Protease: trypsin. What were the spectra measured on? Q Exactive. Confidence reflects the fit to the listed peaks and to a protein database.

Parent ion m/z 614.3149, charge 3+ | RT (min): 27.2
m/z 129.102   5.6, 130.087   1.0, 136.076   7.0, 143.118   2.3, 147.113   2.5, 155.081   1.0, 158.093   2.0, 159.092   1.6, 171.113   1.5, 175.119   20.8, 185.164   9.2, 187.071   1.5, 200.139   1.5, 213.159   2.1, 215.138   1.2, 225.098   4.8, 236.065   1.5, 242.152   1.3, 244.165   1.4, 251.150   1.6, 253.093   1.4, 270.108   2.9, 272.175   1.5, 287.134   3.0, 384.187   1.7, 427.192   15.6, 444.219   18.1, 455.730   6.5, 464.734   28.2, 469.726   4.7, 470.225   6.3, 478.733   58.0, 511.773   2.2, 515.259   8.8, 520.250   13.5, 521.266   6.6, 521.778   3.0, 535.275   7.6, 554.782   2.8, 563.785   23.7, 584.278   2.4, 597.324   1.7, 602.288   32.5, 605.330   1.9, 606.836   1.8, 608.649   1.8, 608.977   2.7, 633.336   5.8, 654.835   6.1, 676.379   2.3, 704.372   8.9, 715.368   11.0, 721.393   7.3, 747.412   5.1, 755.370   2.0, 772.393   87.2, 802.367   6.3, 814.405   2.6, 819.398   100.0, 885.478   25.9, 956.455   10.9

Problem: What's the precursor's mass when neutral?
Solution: 1839.923 Da = 3 × (m/z − 1.00728).

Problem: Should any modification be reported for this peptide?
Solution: No, nothing to report.

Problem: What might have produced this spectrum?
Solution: RYAEIADHLGLSAPGDR (almost certain)

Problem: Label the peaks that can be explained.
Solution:
m/z 819.40: b7
m/z 772.39: y8
m/z 478.73: b8++
m/z 602.29: y6
m/z 885.48: y9
m/z 563.79: b10++
m/z 175.12: y1
m/z 444.22: y4
m/z 427.19: y4-NH3
m/z 520.25: b4
m/z 715.37: y7
m/z 956.46: b8
m/z 704.37: b6
m/z 515.26: y5
m/z 535.28: b9++
m/z 136.08: immonium Y
m/z 802.37: b7-NH3
m/z 654.84: b12-H2O++
m/z 633.34: b5
m/z 225.10: internal-DH-CO
m/z 469.73: b8-H2O++
m/z 270.11: internal-PGD
m/z 554.78: b10-H2O++
m/z 584.28: y6-H2O
m/z 676.38: a6
m/z 143.12: internal-LG-CO
m/z 511.77: y10++
m/z 158.09: y1-NH3
m/z 755.37: y8-NH3
m/z 251.15: internal-HL
m/z 171.11: internal-LG
m/z 187.07: internal-AD
m/z 253.09: internal-DH
m/z 155.08: internal-PG

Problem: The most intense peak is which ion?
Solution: The ion b7 accounts for m/z 819.398: the first 7 residues (RYAEIAD), charge 1+.

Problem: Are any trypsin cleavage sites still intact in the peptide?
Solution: Cleavage did not occur after R1; the total is 1.

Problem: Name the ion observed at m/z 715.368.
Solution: The ion at m/z 715.368 is y7, corresponding to the last 7 residues (LSAPGDR), charge 1+.

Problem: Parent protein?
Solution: Aldehyde-alcohol dehydrogenase (adhE, A0A2T9QFM1), residues 774 to 790 (other genes whose proteins hold it: 1).